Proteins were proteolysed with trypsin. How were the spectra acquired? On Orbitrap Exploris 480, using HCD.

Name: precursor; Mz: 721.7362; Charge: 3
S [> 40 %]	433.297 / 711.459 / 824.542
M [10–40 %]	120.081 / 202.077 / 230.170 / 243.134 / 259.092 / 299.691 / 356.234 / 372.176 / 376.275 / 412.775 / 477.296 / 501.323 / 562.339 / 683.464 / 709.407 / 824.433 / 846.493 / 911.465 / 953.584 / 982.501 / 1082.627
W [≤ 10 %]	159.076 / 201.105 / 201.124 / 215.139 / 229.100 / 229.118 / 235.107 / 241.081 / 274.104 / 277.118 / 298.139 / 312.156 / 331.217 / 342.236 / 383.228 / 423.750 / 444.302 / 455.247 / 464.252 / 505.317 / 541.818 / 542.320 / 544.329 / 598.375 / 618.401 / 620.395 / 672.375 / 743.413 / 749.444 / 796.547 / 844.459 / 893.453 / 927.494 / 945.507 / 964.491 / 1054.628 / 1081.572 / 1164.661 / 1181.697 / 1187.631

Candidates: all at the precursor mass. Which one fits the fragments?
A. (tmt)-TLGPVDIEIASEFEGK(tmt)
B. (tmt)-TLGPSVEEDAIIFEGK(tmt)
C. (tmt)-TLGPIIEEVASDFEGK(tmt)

Candidate C: (tmt)-TLGPIIEEVASDFEGK(tmt).

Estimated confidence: firm, 99%
Assignments: 711.46: b5, 433.30: y2, 824.54: b6, 1082.63: b8, 562.34: y3, 709.41: y4, 911.47: y6, 953.58: b7, 259.09: internal EE, 501.32: b3, 376.28: y1, 982.50: y7, 230.17: intact tag, 243.13: internal IE, 824.43: y5, 120.08: F immonium, 683.46: a5, 372.18: internal IEE, 444.30: b2, 241.08: internal EE-H2O, 1181.70: b9, 331.22: b1, 544.33: y3-H2O, 598.38: b4, 1054.63: a8, 796.55: a6, 277.12: internal FE, 893.45: y6-H2O, 1081.57: y8, 215.14: internal IE-CO, 964.49: y7-H2O, 159.08: internal AS, 274.10: internal ASD, 201.12: internal EV-CO, 229.12: internal EV